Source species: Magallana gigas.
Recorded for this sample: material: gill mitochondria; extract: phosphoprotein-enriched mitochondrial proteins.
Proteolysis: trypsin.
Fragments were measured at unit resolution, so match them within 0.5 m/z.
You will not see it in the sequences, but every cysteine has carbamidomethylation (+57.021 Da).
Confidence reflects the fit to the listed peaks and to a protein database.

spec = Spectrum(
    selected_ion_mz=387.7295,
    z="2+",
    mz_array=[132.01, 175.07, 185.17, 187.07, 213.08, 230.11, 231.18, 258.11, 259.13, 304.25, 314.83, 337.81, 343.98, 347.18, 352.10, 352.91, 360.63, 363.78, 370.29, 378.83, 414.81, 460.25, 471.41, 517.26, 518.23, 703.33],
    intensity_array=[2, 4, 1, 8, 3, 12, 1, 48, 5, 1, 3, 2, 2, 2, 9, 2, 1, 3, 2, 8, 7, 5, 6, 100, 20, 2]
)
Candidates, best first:
1. AWGITVK: 99%
Chemical formula: C37H59N9O9
Share of listed intensity explained: 80%
Bond coverage: 4 of 6
Neutral mass: 773.444 Da
Order not shown by the fragments: T5-K7
Interpreted peaks: 230.11 -> a2, 258.11 -> b2, 347.18 -> y3, 352.10 -> y6^2+, 378.83 -> parent-H2O^2+, 460.25 -> y4, 517.26 -> y5, 518.23 -> y5 isotope, 703.33 -> y6